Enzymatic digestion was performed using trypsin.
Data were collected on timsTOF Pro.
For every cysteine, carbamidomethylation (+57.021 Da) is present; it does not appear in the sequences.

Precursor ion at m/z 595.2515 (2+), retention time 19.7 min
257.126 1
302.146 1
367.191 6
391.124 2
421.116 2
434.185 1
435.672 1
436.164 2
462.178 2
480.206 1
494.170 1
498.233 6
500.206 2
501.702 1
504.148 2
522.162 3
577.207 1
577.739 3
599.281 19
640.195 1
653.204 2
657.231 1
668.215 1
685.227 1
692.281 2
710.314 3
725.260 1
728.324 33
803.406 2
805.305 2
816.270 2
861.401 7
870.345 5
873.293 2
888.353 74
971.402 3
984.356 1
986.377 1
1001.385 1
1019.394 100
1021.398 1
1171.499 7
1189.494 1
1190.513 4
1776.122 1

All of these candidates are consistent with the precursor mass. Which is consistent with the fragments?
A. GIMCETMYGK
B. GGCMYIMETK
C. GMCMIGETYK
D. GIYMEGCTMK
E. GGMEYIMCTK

A; GIMCETMYGK.

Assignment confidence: confident, 99%
Fragment assignments:
mz,ion
367.191,y3
498.233,y4
599.281,y5
728.324,y6
888.353,y7
1019.394,y8
302.146,b3
462.178,b4
692.281,b6
986.377,b8
710.314,y6-18
870.345,y7-18
435.672,y7-18(2+)
436.164,y7-17(2+)
1001.385,y8-18
805.305,b7-18
434.185,a4
1189.494,precursor
391.124,int CET
421.116,int MCE
522.162,int MCET